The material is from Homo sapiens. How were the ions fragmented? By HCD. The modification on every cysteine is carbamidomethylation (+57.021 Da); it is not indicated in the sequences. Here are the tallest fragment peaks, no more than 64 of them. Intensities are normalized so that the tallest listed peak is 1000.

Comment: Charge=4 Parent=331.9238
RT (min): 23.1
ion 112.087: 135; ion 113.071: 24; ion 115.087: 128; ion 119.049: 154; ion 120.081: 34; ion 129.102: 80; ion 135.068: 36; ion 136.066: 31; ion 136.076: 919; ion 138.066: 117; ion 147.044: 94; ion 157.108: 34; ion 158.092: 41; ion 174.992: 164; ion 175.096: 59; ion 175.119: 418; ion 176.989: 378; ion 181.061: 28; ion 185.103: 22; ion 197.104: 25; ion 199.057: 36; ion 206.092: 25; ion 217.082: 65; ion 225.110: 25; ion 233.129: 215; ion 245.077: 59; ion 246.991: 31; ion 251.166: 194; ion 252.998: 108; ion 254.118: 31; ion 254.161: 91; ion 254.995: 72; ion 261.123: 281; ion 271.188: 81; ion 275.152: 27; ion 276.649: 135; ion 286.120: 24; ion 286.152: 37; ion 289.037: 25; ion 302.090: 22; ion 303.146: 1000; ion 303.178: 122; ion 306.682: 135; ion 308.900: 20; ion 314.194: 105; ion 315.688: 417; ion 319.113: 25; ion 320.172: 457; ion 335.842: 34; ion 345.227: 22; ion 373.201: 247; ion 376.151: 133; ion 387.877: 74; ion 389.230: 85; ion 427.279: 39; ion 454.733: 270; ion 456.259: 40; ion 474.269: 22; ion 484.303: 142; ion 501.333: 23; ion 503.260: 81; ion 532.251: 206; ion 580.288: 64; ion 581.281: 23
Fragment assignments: y1 +R (175.12), y4(2+) +GLR (251.17), y5(2+) +E (315.69), y6(2+) +D (373.20), y7(2+) +Y (454.73), y8(2+) +P (503.26), y8(3+) (335.84), y9(3+) +R (387.88), b2 +YR (320.17), b4 +PY (580.29), y1-18 (157.11), y1-17 (158.09), y2-17 (314.19), y3-17 (427.28), y4-17 (484.30), y5-18(2+) (306.68), b2-17 (303.15), a3 (389.23), internal DE-28 (217.08), internal PY-28 (233.13), internal DE (245.08), internal RP (254.16), internal PY (261.12), internal PYD (376.15), internal EGLR (456.26), internal RPYD (532.25), imm. R-17 (112.09), imm. Y (136.08)
Best match: YRPYDEGLRR - 99%
Chemical formula: C58H89N19O17
Precursor mass error: -1.7 ppm
Share of listed intensity explained: 72%
Bond coverage: 7 of 9
Protein: Lysosomal alpha-glucosidase (GAA, P10253)
Position in protein: 455-464
Order not fixed by the main ion series: G7-R9